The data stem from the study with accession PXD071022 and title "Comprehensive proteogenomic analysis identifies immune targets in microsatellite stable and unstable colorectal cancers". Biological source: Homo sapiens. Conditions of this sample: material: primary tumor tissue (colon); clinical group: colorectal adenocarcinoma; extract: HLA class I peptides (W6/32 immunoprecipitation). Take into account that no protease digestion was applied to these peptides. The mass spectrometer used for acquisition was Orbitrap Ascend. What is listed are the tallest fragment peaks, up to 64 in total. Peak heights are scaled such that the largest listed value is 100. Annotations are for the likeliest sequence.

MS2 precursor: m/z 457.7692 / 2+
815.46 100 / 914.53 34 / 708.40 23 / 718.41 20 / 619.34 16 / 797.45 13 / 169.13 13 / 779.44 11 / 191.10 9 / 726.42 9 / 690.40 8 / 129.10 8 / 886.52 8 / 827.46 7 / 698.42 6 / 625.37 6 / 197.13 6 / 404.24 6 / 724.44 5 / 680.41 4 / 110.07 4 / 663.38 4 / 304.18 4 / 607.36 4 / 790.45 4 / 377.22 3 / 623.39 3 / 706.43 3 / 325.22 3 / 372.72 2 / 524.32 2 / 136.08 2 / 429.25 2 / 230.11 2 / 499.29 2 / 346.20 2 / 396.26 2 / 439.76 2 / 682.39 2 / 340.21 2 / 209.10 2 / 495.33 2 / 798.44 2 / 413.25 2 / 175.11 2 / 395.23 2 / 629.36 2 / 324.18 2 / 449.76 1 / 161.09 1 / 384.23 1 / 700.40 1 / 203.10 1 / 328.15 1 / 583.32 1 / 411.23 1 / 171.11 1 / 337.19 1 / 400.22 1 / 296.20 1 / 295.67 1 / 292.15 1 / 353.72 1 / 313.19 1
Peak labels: 191.10 -> y(2), 292.15 -> y(3), 619.34 -> y(6), 718.41 -> y(7), 815.46 -> y(8), 197.13 -> b(2), 296.20 -> b(3), 495.33 -> b(5), 623.39 -> b(6), 724.44 -> b(7), 413.25 -> b(8)++, 700.40 -> y(7)-H2O, 797.45 -> y(8)-H2O, 798.44 -> y(8)-NH3, 706.43 -> b(7)-H2O, 353.72 -> b(7)-H2O++, 404.24 -> b(8)-H2O++, 169.13 -> a(2), 914.53 -> parent, 175.11 -> internal-TT-CO, 203.10 -> internal-TT, 230.11 -> internal-QT, 325.22 -> internal-PVK, 396.26 -> internal-PVKA, 429.25 -> internal-KAQT, 524.32 -> internal-PVKAQ, 625.37 -> internal-PVKAQT
Peptide: VPVKAQTTA - very high
Mods: none
Chemical formula: C40H71N11O13
Error: +0.6 ppm
Backbone bonds with an ion: 7 of 8
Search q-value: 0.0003
From protein: Nuclear factor related to kappa-B-binding protein (NFRKB, Q6P4R8)
Location: 856-864
Protein's organism: Homo sapiens
Measured neutral mass: 913.524 Da
Order taken from the database: K4-A5